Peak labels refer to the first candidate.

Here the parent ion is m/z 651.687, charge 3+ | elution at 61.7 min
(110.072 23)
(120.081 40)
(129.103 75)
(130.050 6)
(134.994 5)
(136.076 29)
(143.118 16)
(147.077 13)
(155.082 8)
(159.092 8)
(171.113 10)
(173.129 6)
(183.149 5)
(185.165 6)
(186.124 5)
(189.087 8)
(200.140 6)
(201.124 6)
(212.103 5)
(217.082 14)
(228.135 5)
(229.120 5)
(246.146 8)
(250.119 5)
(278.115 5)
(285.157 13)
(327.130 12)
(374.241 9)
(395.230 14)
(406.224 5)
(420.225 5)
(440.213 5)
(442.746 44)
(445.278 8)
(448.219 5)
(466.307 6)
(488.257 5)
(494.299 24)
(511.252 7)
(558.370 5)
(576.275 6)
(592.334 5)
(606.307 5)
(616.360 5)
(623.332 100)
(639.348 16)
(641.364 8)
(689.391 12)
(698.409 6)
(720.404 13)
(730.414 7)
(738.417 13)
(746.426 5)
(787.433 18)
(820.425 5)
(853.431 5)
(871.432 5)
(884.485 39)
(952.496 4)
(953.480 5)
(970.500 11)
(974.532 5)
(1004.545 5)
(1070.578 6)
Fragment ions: y9++ (442.746), y9+ (884.485), imm. Y (136.076), int. PPTVV (494.299), y8+ (787.433), a2+ (143.118), int. PPTV (395.230), y1+ (147.077), b3+ (285.157), int. PGGD (327.130), y14++ (689.391), b9+ (970.500), b2+ (171.113), y3+ (374.241), y2+ (246.146), y4+ (445.278), int. PGGDLA (511.252), y7+ (730.414), y1-NH3+ (130.050), b5+ (576.275), y12++ (592.334), b4+ (448.219), b9-NH3+ (953.480), y2-H2O+ (228.135), y2-NH3+ (229.120), int. PGGDL (440.213), int. PGG (212.103), a4+ (420.225), b8+ (871.432), b9-H2O+ (952.496)
Proposed peptide: GINYQPPTVVPGGDLAKVQ (prob. 99%)
PTMs: none
Calculated mass: 1952.0367 Da
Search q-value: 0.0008
Residues whose order the peaks leave open: G1-I2, G13-L15

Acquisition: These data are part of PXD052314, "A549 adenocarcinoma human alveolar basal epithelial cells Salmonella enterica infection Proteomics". The study's record names Escherichia coli and Homo sapiens. Recorded for this sample: strain: A549; material: cells. No enzymatic digestion preceded the measurement of these peptides. The instrument was Orbitrap Exploris 480, and the fragmentation method was HCD.